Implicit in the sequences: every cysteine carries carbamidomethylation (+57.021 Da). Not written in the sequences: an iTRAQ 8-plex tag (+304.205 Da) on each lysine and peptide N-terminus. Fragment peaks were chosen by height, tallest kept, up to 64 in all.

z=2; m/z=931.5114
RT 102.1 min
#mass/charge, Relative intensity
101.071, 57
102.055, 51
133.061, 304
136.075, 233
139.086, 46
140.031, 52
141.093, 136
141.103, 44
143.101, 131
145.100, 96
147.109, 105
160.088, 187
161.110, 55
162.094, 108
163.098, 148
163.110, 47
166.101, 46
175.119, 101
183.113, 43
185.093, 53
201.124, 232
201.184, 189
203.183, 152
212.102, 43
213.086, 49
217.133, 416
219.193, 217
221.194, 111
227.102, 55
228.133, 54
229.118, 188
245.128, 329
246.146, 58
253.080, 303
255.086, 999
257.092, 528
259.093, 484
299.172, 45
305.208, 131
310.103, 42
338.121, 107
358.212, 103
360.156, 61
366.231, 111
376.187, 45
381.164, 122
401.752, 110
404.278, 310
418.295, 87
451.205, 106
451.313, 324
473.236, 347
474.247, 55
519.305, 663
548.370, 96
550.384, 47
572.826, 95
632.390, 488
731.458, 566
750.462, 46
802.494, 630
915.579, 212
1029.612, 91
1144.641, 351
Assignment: VDIVAINDPFIDLN - 99%
Chemical formula: C78[13C]7H136N19[15N]O26 | Monoisotopic mass: 1861.0140 Da | Precursor mass error: -3.1 ppm | Matched intensity: 39% | Bonds covered: 11 of 13 | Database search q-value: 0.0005 | Species: Homo sapiens | Precursor neutral mass: 1861.008 Da | Order not shown by the fragments: P9-F10, I11-D12
Interpreted peaks: 133.061 = y1 | 228.133 = y2-H2O | 229.118 = y2-NH3 | 246.146 = y2 | 299.172 = internal AIN | 358.212 = internal PFI | 360.156 = internal DPF | 376.187 = internal FID | 404.278 = b1 | 473.236 = internal DPFI | 474.247 = y4 | 519.305 = b2 | 632.390 = b3 | 731.458 = b4 | 802.494 = b5 | 915.579 = b6 | 1029.612 = b7 | 1144.641 = b8

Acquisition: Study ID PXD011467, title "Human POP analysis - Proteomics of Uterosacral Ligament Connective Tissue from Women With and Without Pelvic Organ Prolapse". Species: Homo sapiens. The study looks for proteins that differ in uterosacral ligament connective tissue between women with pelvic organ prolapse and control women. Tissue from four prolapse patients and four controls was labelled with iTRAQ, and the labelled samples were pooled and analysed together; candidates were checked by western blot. Tissue ground in liquid nitrogen, extracted in SDS/DTT/Tris buffer at 95 °C with sonication, tryptic digestion, iTRAQ labelling, LC-MS/MS on a Q Exactive. Recorded for this sample: material: uterosacral ligament connective tissue. The digesting enzyme was trypsin. Instrument for these spectra: Q Exactive.